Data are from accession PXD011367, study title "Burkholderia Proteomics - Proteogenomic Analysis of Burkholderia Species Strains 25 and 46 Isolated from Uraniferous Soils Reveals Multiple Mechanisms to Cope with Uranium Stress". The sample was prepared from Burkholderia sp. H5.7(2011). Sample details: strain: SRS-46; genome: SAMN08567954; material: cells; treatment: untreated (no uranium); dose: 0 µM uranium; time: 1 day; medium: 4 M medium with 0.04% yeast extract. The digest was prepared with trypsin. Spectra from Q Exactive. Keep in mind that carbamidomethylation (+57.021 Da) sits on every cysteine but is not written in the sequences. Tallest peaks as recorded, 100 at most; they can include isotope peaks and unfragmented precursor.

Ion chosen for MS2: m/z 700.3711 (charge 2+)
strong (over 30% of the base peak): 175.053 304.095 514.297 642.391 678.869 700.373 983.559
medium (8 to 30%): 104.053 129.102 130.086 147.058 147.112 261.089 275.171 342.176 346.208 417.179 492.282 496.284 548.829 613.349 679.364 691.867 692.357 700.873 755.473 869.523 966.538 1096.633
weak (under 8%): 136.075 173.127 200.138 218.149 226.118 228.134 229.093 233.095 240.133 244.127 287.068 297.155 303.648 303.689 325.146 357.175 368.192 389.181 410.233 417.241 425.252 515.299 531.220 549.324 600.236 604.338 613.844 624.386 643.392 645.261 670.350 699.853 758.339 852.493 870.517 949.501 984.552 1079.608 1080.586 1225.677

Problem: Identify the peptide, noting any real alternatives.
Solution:
#1 (+43.01)-MELNNLKPAAGAK 0.90

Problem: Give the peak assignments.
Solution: Imm-M = 104.05; y1-H2O = 129.10; y1-NH3 = 130.09; a1 = 147.06; y1 = 147.11; b1 = 175.05; y2-H2O = 200.14; y2 = 218.15; int LN = 228.13; int NN = 229.09; int PAA = 240.13; y3 = 275.17; int PAAG = 297.16; b2 = 304.10; int LNN = 342.18; y4 = 346.21; int ELN = 357.18; int PAAGA = 368.19; a3 = 389.18; b3 = 417.18; y5 = 417.24; y10++ = 492.28; y6 = 514.30; y6 isotope = 515.30; b4 = 531.22; y11++ = 548.83; y12-H2O++ = 604.34; y12++ = 613.35; y7 = 642.39; y7 isotope = 643.39; b5 = 645.26; p++ = 700.37; p++ isotope = 700.87; y8 = 755.47; b6 = 758.34; y9-NH3 = 852.49; y9 = 869.52; y10-NH3 = 966.54; y10 = 983.56; y11-NH3 = 1079.61; y11 = 1096.63; y12 = 1225.68

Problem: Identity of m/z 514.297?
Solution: Peak at m/z 514.297, assigned y6: the last 6 residues (PAAGAK), charge 1+.